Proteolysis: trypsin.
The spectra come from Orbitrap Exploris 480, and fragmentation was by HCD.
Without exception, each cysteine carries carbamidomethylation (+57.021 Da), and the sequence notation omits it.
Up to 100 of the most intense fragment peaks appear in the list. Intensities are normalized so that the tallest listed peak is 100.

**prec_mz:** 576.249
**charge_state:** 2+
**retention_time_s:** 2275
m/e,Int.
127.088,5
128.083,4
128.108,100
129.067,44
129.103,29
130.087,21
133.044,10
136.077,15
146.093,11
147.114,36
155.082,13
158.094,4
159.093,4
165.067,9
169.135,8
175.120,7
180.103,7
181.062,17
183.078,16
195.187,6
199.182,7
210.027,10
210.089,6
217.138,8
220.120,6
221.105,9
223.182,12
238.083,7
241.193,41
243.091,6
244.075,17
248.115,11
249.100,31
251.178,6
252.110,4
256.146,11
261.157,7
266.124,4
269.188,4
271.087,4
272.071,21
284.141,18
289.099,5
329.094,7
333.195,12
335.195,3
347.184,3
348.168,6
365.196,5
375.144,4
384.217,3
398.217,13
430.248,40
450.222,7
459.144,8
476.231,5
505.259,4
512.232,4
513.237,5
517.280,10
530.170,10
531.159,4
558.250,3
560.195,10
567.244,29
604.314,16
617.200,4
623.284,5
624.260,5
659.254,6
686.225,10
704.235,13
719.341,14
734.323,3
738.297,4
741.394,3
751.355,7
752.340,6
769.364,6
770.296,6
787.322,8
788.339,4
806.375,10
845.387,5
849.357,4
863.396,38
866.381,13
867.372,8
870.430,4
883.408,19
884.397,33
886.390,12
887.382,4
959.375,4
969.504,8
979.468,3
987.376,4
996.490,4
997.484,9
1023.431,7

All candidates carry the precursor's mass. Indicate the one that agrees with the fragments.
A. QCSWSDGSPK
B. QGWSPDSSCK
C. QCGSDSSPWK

C, namely QCGSDSSPWK.

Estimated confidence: confident
Fragment matches: 129.103 = y1-H2O, 130.087 = y1-NH3, 133.044 = imm C(cam), 147.114 = y1, 159.093 = imm W, 271.087 = b2-H2O, 272.071 = b2-NH3, 289.099 = b2, 329.094 = b3-NH3, 333.195 = y2, 430.248 = y3, 517.280 = y4, 530.170 = b5-H2O, 531.159 = b5-NH3, 567.244 = precursor-H2O++, 604.314 = y5, 617.200 = b6-H2O, 704.235 = b7-H2O, 719.341 = y6, 806.375 = y7, 845.387 = y8-H2O, 863.396 = y8, 987.376 = b9-H2O, 1023.431 = y9